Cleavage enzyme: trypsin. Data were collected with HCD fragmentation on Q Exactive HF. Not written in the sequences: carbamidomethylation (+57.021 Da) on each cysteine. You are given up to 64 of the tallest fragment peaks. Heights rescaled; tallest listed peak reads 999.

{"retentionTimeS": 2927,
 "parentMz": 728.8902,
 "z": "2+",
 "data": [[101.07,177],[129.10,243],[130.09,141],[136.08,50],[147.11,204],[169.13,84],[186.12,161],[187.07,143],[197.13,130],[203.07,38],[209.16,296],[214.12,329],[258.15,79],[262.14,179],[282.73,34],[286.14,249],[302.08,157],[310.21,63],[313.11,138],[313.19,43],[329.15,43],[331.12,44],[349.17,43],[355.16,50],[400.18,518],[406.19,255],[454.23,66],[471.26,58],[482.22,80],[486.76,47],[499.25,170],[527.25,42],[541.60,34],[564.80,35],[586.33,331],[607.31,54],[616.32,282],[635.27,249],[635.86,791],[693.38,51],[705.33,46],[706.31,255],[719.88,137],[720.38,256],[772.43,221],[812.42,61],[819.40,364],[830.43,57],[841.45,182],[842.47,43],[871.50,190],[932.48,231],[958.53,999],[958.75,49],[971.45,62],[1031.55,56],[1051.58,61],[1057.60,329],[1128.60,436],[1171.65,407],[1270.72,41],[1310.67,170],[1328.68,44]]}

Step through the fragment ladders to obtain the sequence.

The precursor ion at m/z 728.8902 carries charge 2+, so its neutral mass is 1455.766 Da.

Beginning at water plus a proton (19.018), read the y ions from the C-terminus:
y1 147.11: +128.09 = K
y2 262.14: +115.03 = D
y3 349.17: +87.03 = S
y4 406.19: +57.02 = G
y6 616.32: +210.13 = a gap that fits L/I + P (order open)
y7 772.43: +156.11 = R
y8 871.50: +99.07 = V
y9 958.53: +87.03 = S
y10 1057.60: +99.07 = V
y11 1171.65: +114.05 = N
y12 1270.72: +99.07 = V
Gap from the last y ion to MH+: 186.05 = a gap that fits A + D, or E + G (order open)

From the N-terminus, the b series, with one proton (1.007) as its origin:
b 187.07: +186.06 = a gap that fits W, or A + D, or E + G (order open)
b 286.14: +99.07 = V
b 400.18: +114.04 = N
b 499.25: +99.07 = V
b 841.45: +342.20 = a gap that fits R + W (order open)
b 1051.58: +210.13 = a gap that fits L/I + P (order open)
b 1310.67: +259.09 = a gap that fits C(+57.02) + V, or M + Q (order open)
How far from the last b ion to MH+ minus water? 128.09 = K

Sequence with mass gaps: [186.06]VNVSVR[210.13]GSDK.

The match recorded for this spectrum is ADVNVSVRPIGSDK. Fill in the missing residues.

AD weighs 186.064, for the gap of 186.06.
PI weighs 210.137, for the gap of 210.13.
Peptide mass: 1455.768 Da (calculated).

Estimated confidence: 99%
Labelled peaks: y(1)-H2O (129.10), y(1)-NH3 (130.09), y(1) (147.11), int VN-CO (186.12), b(2) (187.07), int SD (203.07), int VN (214.12), a(3) (258.15), y(2) (262.14), b(3) (286.14), int VNV (313.19), y(3) (349.17), b(4) (400.18), y(4) (406.19), y(9)-NH3++ (471.26), b(5)-NH3 (482.22), b(5) (499.25), y(11)++ (586.33), y(6) (616.32), y(12)++ (635.86), y(13)++ (693.38), prec-H2O++ (719.88), prec-NH3++ (720.38), y(7) (772.43), b(8) (841.45), y(8) (871.50), y(9) (958.53), b(10) (1051.58), y(10) (1057.60), y(11) (1171.65), y(12) (1270.72), b(13) (1310.67)